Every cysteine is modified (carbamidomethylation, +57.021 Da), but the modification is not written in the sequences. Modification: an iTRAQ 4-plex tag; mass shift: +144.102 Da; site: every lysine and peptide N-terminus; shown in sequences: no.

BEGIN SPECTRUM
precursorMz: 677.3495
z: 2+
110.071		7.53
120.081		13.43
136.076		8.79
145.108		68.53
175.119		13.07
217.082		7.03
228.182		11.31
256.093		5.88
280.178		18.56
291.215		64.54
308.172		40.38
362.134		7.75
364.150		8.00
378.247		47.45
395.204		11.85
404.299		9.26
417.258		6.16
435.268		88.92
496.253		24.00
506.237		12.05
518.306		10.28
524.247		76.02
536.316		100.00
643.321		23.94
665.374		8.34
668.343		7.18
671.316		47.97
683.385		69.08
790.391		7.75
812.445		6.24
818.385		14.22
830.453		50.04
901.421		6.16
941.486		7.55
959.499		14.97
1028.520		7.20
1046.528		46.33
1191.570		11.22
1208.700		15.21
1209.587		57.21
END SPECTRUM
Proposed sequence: YSEFFTGSK
P(correct): 99%
Could also be: nothing close
Modifications: only the fixed ones; Molecular formula: C58[13C]6H92N12[15N]2O18; Calculated mass: 1352.6856 Da; Mass error: -0.9 ppm; Cleavages seen: 8 of 8; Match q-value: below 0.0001; From protein: 45 kDa calcium-binding protein (Sdf4, Q61112); Protein's organism: Mus musculus
Peak identities:
| m/z | ion |
|---|---|
| 120.081 | F immonium |
| 136.076 | Y immonium |
| 145.108 | cleaved tag |
| 217.082 | int SE |
| 280.178 | a1 |
| 291.215 | y1 |
| 308.172 | b1 |
| 364.150 | int SEF |
| 378.247 | y2 |
| 395.204 | b2 |
| 417.258 | y3-H2O |
| 435.268 | y3 |
| 496.253 | a3 |
| 506.237 | b3-H2O |
| 518.306 | y4-H2O |
| 524.247 | b3 |
| 536.316 | y4 |
| 643.321 | a4 |
| 665.374 | y5-H2O |
| 668.343 | precursor-H2O++ |
| 671.316 | b4 |
| 683.385 | y5 |
| 790.391 | a5 |
| 812.445 | y6-H2O |
| 818.385 | b5 |
| 830.453 | y6 |
| 901.421 | b6-H2O |
| 941.486 | y7-H2O |
| 959.499 | y7 |
| 1028.520 | y8-H2O |
| 1046.528 | y8 |

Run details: Species of origin: Mus musculus. Sample details: material: sperm; itraq mix: Cmtm4 knockout and wild type. Proteins were digested with trypsin. Analysis was carried out on Q Exactive.